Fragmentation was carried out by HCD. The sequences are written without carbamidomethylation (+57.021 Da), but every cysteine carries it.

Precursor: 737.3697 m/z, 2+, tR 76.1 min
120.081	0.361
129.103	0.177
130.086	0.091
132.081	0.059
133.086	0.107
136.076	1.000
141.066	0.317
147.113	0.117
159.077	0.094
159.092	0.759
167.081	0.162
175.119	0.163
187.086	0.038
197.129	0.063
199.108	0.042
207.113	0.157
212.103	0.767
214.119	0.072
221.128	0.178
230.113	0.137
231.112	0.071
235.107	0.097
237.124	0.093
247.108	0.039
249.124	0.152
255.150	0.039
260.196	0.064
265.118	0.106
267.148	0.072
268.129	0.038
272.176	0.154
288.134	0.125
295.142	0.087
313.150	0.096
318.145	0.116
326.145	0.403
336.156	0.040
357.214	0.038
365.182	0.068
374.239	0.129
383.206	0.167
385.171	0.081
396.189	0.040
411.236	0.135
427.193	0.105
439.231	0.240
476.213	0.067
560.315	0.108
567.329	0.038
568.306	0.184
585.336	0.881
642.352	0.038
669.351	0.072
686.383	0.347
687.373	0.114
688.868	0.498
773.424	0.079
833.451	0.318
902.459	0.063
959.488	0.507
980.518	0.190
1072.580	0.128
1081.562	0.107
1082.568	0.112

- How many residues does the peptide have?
  Residue count: 13.

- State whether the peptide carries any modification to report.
  No, none.

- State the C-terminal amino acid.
  Lysine, K.

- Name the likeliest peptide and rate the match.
  GTAYTFFTPNNIK, 99%

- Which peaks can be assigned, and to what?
  imm F 120.081; y1-H2O 129.103; y1-NH3 130.086; imm Y 136.076; b2-H2O 141.066; y1 147.113; b2 159.077; int TP 199.108; int AY-CO 207.113; b3-H2O 212.103; int TF-CO 221.128; b3 230.113; int TF-H2O 231.112; int AY 235.107; int YT-CO 237.124; int YT-H2O 247.108; int TF 249.124; y2 260.196; int YT 265.118; int FF-CO 267.148; int FF 295.142; int TPN 313.150; int TAY-H2O 318.145; int PNN 326.145; int TAY 336.156; y3-NH3 357.214; y3 374.239; int TFF 396.189; int TPNN 427.193; int PNNI 439.231; b5-H2O 476.213; y5-NH3 568.306; y5 585.336; y6-NH3 669.351; y6 686.383; y7 833.451; y8 980.518; y9 1081.562; y9 isotope 1082.568

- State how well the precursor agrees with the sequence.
  Calculated m/z: 737.3723; error: -3.5 ppm.

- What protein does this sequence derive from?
  Probable ATP-dependent RNA helicase DDX5 (DDX5, P17844), residues 439 to 451.